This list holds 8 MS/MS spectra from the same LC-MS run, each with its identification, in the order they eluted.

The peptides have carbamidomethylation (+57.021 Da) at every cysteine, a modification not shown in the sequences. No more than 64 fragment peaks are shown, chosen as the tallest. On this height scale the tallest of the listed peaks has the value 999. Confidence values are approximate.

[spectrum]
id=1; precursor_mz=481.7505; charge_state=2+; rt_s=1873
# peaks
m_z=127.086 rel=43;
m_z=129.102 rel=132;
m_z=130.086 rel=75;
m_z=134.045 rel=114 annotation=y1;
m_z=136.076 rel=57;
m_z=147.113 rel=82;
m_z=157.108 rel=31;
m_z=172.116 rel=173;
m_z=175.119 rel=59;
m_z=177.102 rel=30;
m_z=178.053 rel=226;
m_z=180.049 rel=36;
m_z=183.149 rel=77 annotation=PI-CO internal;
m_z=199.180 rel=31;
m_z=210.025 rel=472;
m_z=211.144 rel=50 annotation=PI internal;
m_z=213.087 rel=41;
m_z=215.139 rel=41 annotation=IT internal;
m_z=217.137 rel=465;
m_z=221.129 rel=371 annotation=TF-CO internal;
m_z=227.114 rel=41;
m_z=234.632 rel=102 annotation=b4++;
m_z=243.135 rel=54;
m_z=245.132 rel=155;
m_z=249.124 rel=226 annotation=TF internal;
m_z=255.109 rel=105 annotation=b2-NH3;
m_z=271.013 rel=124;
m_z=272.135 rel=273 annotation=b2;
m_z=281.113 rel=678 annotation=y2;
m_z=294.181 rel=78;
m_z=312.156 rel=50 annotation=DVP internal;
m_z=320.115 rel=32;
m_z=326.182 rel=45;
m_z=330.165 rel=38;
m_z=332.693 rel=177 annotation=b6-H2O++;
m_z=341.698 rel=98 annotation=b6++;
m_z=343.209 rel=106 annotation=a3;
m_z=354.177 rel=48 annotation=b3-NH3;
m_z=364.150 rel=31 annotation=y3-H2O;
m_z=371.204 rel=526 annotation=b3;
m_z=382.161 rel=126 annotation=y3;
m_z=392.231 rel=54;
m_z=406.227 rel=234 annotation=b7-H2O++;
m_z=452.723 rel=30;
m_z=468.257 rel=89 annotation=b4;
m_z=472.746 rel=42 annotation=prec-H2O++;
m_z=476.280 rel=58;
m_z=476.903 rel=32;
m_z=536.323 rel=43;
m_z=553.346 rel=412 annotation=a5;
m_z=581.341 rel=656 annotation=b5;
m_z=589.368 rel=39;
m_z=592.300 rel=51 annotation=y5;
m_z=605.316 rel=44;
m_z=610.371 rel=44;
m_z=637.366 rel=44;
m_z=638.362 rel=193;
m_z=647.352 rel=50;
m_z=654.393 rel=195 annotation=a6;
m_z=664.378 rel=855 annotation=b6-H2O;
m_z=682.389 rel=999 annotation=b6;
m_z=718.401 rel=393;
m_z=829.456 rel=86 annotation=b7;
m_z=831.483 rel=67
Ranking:
* RDVPITFD (0.99)

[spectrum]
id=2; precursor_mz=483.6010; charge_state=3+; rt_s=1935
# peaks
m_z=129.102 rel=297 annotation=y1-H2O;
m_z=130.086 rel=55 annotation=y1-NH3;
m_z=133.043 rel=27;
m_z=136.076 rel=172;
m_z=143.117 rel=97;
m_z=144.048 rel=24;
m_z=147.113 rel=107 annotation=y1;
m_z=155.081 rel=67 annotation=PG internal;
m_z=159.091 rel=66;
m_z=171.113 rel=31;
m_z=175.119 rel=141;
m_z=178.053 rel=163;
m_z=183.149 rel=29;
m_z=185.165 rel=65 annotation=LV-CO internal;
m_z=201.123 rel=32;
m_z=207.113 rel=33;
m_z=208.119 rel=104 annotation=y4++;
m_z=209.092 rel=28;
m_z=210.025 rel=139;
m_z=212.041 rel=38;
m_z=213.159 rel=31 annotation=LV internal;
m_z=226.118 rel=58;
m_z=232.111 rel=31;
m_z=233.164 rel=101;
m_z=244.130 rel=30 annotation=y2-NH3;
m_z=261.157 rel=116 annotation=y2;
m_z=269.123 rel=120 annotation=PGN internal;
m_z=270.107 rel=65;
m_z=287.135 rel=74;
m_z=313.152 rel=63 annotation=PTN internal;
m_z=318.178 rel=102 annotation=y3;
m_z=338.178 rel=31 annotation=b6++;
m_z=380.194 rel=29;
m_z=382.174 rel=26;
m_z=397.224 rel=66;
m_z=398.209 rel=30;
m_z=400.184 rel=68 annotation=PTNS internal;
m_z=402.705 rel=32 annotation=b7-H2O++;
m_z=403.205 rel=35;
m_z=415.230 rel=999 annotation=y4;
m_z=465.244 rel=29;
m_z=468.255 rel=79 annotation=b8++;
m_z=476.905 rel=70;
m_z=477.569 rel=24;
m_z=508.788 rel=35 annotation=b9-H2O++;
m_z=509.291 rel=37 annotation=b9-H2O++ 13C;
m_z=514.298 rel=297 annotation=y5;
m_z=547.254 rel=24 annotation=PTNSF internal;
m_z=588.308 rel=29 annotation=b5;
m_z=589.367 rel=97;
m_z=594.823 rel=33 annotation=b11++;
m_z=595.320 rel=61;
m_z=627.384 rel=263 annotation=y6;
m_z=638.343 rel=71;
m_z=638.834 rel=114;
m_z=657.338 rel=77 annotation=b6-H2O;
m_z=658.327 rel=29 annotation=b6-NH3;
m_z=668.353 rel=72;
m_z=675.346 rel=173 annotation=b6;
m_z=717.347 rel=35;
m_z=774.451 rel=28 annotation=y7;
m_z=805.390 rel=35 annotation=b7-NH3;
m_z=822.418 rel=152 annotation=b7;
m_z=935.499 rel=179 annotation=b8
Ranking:
* KFPTNSFLVPGNK (0.99)

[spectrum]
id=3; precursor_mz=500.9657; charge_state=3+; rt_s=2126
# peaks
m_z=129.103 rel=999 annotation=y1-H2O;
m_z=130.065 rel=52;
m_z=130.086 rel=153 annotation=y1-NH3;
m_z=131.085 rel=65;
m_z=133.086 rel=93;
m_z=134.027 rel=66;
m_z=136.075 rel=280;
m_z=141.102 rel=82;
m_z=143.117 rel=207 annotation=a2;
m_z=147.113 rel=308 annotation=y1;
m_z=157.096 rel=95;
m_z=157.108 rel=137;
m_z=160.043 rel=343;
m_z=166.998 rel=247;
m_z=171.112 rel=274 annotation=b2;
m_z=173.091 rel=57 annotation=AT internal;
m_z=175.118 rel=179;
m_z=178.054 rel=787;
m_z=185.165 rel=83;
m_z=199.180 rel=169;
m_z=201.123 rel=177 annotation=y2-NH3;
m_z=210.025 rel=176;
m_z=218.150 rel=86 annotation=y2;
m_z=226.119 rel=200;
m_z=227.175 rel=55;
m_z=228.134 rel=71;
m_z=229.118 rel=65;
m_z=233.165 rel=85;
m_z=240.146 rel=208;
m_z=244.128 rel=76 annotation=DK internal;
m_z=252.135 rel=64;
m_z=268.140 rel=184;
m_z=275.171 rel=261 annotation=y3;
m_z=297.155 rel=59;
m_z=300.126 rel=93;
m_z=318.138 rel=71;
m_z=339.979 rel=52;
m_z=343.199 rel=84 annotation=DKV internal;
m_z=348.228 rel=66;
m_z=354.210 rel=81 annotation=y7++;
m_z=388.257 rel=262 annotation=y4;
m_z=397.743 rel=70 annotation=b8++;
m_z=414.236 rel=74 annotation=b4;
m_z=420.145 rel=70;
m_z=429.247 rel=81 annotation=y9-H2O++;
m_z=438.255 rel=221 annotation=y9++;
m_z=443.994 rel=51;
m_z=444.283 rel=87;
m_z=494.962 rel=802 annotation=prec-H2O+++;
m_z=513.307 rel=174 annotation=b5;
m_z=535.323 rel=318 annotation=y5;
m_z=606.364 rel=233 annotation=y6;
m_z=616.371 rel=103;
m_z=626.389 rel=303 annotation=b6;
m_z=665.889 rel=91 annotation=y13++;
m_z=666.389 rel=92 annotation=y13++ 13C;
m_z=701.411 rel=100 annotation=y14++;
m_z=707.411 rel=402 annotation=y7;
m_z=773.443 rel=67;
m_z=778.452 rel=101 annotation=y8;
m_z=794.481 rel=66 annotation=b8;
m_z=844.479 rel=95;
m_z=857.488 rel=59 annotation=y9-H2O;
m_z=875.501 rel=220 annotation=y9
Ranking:
* VADKVLPATAFLGAK (0.99)

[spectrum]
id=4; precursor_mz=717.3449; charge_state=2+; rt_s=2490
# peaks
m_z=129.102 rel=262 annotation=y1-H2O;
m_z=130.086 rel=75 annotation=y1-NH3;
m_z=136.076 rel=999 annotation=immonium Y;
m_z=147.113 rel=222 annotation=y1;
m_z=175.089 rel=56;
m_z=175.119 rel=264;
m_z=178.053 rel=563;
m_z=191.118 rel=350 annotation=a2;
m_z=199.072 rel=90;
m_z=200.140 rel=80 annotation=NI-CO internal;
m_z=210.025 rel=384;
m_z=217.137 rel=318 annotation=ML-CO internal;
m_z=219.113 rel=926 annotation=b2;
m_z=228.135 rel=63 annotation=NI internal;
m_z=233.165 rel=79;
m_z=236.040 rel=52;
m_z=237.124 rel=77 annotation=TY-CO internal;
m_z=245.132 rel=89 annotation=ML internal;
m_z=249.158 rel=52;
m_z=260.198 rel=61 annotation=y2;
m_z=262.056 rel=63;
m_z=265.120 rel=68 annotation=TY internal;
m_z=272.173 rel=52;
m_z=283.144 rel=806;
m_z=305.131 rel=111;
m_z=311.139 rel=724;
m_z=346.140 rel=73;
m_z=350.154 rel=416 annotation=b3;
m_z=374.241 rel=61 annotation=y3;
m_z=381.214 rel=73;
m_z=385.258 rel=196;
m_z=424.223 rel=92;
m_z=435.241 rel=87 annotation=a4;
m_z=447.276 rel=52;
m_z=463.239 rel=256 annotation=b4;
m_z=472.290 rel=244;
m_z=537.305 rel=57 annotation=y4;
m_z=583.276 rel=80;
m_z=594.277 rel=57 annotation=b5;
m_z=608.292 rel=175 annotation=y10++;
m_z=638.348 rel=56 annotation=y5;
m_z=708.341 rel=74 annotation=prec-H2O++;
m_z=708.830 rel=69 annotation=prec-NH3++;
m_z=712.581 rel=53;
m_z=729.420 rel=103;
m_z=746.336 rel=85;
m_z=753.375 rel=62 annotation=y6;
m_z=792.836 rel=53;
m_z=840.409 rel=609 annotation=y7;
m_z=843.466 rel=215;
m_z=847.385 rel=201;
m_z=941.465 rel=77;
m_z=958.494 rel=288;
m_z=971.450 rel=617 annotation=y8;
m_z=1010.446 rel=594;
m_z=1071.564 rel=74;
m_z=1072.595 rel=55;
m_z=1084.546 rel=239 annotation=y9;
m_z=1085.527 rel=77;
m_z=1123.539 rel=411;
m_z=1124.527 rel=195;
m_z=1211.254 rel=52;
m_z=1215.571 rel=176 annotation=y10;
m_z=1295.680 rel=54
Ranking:
* FAMLMSDTYNIK (0.99)

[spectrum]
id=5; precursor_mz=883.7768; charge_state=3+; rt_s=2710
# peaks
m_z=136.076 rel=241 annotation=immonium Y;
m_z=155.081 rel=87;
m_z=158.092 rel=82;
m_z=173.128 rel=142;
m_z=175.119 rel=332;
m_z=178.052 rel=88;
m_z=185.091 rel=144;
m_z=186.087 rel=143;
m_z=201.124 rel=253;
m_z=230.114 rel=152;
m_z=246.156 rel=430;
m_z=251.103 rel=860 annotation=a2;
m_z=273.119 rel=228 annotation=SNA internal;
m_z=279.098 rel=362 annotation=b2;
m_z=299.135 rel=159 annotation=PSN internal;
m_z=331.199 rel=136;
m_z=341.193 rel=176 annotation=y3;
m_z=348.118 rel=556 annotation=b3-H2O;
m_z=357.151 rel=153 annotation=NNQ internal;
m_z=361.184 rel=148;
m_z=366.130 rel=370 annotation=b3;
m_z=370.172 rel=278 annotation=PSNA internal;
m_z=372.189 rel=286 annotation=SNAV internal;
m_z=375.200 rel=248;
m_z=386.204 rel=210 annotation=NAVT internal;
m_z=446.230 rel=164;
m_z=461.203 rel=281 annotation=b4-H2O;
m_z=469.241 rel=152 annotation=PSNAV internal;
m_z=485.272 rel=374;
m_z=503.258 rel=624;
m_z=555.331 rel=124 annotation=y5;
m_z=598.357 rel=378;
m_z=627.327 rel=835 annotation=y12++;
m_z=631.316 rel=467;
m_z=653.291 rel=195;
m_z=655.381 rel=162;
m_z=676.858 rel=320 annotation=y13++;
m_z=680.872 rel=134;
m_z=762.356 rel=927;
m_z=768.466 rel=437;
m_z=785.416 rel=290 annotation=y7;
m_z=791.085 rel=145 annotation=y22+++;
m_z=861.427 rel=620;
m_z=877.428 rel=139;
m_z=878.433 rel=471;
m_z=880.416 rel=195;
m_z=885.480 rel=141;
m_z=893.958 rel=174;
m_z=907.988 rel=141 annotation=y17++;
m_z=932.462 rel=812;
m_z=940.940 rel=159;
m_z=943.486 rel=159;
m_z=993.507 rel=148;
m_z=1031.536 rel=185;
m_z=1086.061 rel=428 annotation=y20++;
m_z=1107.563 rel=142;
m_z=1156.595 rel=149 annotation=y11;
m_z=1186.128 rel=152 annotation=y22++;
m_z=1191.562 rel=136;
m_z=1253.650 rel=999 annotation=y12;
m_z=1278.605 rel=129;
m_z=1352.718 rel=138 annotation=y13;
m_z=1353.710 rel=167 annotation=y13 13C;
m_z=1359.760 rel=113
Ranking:
* DYSINNQFTTIVPSNAVTETIGHK (0.90)

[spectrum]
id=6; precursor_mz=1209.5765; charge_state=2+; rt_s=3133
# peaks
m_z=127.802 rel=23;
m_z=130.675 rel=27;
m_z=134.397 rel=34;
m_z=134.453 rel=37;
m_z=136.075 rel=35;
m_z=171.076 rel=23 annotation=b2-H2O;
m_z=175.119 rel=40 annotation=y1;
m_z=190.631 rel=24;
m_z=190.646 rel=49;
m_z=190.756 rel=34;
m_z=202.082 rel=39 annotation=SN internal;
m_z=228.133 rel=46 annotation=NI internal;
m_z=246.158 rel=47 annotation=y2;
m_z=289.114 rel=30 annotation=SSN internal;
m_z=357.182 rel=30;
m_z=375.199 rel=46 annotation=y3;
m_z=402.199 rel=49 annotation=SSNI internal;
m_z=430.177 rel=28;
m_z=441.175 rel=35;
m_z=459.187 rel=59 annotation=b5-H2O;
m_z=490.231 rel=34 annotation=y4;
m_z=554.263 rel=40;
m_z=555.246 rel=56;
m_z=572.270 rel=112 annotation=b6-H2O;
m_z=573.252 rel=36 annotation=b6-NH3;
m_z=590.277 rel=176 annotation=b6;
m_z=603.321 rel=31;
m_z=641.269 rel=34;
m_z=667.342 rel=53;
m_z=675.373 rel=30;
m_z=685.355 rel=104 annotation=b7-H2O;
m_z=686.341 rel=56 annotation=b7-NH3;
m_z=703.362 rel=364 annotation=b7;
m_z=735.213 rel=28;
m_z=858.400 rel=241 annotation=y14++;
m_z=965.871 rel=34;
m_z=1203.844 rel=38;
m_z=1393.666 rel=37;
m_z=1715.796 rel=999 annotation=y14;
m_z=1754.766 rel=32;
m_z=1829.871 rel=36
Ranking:
* STSSNIIPPEWMETIEIDEAR (0.90)

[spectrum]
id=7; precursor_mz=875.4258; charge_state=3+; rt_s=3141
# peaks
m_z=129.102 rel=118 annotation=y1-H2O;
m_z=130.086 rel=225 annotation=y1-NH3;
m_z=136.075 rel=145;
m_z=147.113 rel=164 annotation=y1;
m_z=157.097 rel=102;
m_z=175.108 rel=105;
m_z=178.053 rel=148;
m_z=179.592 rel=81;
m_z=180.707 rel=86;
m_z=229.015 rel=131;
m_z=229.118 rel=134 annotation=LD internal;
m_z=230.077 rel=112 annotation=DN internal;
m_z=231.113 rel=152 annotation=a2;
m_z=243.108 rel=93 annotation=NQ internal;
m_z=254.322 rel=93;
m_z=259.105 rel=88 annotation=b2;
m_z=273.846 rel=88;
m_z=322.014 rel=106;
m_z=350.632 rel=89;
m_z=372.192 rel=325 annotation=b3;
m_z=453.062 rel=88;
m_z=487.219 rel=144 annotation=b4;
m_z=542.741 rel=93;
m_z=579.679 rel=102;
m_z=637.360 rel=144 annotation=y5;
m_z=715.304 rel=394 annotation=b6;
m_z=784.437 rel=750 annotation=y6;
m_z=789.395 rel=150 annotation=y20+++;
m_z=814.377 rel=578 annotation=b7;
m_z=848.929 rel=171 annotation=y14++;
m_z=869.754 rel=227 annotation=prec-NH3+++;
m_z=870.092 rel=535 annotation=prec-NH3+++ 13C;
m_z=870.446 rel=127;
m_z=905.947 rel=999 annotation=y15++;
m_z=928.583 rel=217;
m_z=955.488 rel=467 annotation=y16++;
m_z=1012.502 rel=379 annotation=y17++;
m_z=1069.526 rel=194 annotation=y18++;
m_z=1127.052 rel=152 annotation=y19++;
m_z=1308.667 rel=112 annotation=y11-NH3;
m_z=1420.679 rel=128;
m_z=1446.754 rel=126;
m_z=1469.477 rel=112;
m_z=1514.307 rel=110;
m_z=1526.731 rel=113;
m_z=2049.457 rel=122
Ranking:
* [Gln->pyro-Glu]-QFLDNNVNNQEEADLIFTNFKK (0.90)

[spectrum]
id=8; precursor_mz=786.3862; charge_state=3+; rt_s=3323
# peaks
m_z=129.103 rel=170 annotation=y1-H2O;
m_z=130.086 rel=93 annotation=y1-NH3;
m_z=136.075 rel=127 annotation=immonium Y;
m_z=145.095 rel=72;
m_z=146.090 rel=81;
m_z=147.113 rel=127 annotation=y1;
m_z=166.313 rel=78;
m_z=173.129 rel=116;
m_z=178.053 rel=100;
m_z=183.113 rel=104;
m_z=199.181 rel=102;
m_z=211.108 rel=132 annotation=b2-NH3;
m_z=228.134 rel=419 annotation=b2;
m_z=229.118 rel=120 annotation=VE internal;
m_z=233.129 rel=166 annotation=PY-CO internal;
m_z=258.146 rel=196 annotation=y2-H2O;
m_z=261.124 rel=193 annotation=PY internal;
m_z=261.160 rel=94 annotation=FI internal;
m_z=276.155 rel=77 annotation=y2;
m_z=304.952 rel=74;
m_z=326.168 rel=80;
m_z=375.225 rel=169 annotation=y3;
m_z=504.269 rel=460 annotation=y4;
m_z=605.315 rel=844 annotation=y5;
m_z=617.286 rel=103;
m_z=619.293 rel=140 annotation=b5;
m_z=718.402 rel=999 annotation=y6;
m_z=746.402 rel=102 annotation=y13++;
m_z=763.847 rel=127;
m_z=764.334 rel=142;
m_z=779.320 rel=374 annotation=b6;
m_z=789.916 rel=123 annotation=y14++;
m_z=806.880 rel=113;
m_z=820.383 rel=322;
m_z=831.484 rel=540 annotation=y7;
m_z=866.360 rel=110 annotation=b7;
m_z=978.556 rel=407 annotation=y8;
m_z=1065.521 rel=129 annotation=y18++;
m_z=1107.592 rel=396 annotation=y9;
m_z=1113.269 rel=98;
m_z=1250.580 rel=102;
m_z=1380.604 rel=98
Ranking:
* INPYMCSPSTVEFILTEVEK (0.99)

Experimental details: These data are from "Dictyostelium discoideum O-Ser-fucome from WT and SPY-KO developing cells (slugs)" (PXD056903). Biological source: Dictyostelium discoideum. The sample: strain: AX3; genotype: wild type; treatment: immunoprecipitation with anti-O-Ser-fucose antibody; extract: anti-FOS immunoprecipitate. Digestion protease: trypsin. Instrument: Q Exactive Plus, HCD.